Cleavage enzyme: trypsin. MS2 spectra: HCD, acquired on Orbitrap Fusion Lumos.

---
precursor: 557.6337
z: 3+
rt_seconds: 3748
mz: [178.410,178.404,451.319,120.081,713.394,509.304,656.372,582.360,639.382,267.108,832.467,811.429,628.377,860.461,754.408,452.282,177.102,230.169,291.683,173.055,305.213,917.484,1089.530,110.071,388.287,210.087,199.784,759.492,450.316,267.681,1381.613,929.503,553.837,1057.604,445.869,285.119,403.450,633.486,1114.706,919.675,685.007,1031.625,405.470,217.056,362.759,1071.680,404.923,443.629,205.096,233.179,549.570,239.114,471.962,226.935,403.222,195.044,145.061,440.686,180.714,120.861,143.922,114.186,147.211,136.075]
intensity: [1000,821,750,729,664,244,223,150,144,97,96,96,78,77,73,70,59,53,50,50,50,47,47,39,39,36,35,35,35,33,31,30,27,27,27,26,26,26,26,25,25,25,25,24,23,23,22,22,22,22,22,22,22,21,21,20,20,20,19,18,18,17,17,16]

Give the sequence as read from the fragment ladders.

The precursor's neutral mass is 1669.879 Da, given m/z 557.6337 and charge 3+.

The y ladder begins at 19.018 (water plus a proton) and is read from the C-terminus:
y1 451.319: +432.301 = K(+304.21)
y2 582.360: +131.041 = M
y3 639.382: +57.022 = G
y4 754.408: +115.026 = tentatively D
y5 811.429: +57.021 = G
MH+ minus the last y ion: 859.46 = a gap, not read here

From a start of one proton (1.007), the b ions read from the N-terminal end:
b1 452.282: +451.275 = F with the terminal +304.21
b2 509.304: +57.022 = G
b3 656.372: +147.068 = F
b4 713.394: +57.022 = G
b5 860.461: +147.067 = F
b6 917.484: +57.023 = G
b8 1089.530: +172.046 = a gap (could be D + G, in either order)
Last b ion to whole peptide (MH+, less water): 563.35 = a gap (could be K(+304.21) + M, in either order)

These steps get as far as (tmtpro)-FGFGFG(115.026 Da)GMK(tmtpro), leaving the gaps open.

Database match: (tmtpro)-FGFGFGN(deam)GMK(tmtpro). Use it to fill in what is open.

N(deam) accounts for the 115.026 gap (calc. 115.027).
Calculated mass 1669.878 Da; observed 1669.879 Da.

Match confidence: high, 99%
Fragment matches: 451.32 y(1); 120.08 imm. F; 713.39 b(4); 509.30 b(2); 656.37 b(3); 582.36 y(2); 639.38 y(3); 832.47 a(5); 811.43 y(5); 628.38 a(3); 860.46 b(5); 754.41 y(4); 452.28 b(1); 177.10 int GF-CO; 291.68 y(2) 2+; 173.06 int GN(deam); 305.21 cleaved tag; 917.48 b(6); 1089.53 b(8); 205.10 int GF; 145.06 int GN(deam)-CO